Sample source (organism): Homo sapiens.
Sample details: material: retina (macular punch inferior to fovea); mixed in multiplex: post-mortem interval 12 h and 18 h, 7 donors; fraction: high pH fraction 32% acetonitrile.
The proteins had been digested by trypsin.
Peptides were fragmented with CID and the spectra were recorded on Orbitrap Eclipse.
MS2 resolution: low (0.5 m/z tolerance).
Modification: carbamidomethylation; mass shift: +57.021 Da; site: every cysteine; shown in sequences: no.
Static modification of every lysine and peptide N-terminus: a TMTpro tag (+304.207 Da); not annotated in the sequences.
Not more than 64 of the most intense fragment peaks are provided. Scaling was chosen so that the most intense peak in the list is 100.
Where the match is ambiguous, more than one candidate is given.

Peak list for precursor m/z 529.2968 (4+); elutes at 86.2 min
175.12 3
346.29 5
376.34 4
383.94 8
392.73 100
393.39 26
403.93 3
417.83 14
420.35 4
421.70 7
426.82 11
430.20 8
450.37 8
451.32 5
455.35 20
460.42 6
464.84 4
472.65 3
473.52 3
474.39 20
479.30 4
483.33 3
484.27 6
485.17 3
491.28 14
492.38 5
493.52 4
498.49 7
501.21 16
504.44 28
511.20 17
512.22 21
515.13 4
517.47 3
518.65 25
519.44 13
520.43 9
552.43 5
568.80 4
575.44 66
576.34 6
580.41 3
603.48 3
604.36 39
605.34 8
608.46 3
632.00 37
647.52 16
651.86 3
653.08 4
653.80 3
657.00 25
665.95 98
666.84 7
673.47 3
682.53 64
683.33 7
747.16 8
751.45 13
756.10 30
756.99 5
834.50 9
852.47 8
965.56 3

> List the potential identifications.
DALFTILHDLRPQDR
ID confidence: 0.99

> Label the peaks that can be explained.
y1 at 175.12 | y6++ at 392.73 | b1 at 420.35 | b5++ at 426.82 | y7++ at 450.37 | y11+++ at 455.35 | b2 at 491.28 | b2 isotope at 492.38 | y12+++ at 504.44 | y8++ at 518.65 | y9++ at 575.44 | b3 at 604.36 | b3 isotope at 605.34 | b8++ at 608.46 | y10++ at 632.00 | b14+++ at 647.52 | b9-H2O++ at 657.00 | b9++ at 665.95 | y11++ at 682.53 | b4 at 751.45 | y12++ at 756.10 | b5-H2O at 834.50 | b5 at 852.47 | b6 at 965.56